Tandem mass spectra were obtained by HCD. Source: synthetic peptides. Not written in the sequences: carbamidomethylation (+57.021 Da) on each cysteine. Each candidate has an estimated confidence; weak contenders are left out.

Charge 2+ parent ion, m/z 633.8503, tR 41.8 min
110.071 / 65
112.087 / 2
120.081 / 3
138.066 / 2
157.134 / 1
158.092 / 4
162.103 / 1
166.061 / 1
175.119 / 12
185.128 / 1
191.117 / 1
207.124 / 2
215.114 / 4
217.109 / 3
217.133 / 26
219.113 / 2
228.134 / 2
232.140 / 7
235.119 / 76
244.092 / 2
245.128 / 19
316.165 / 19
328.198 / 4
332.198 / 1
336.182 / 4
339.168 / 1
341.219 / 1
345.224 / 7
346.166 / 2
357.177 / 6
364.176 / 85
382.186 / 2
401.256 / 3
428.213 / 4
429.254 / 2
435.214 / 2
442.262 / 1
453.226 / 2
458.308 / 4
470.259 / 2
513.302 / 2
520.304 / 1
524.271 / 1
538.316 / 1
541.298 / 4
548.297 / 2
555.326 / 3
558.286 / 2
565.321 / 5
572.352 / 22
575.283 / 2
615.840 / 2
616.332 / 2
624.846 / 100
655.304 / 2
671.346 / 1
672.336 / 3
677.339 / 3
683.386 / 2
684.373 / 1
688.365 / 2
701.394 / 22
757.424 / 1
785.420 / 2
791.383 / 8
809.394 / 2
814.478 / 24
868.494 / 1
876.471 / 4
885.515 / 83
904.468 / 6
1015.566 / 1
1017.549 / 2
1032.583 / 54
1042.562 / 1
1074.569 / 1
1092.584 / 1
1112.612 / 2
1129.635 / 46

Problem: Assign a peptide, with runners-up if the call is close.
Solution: HPFAIENIIGR
Confidence: 0.99

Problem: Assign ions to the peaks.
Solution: 624.846 prec-H2O++; 364.176 b3-H2O; 885.515 y8; 235.119 b2; 110.071 imm(H); 1032.583 y9; 1129.635 y10; 217.133 internal PF-CO; 814.478 y7; 701.394 y6; 572.352 y5; 245.128 internal PF; 316.165 internal PFA; 175.119 y1; 791.383 b7-H2O; 232.140 y2; 345.224 y3; 904.468 b8-H2O; 357.177 internal IEN; 565.321 y10++; 328.198 y3-NH3; 458.308 y4; 428.213 internal AIEN; 215.114 y2-NH3; 158.092 y1-NH3; 555.326 y5-NH3; 672.336 internal PFAIEN; 217.109 b2-H2O; 120.081 imm(F); 677.339 b6-H2O; 470.259 internal IENI; 435.214 b4-H2O; 244.092 internal EN; 219.113 internal FA; 112.087 imm(R-NH3); 1017.549 b9-H2O; 207.124 a2; 382.186 b3; 1112.612 y10-NH3; 453.226 b4; 809.394 b7; 228.134 internal NI; 548.297 b5-H2O; 683.386 y6-H2O; 868.494 y8-NH3; 339.168 internal IEN-H2O; 684.373 y6-NH3; 1074.569 b10-H2O; 332.198 internal FAI; 185.128 internal AI; 1092.584 b10; 191.117 internal FA-CO; 157.134 internal AI-CO; 341.219 internal NII

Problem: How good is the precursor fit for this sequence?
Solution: The m/z should be 633.8513 in theory, so the error is -1.6 ppm.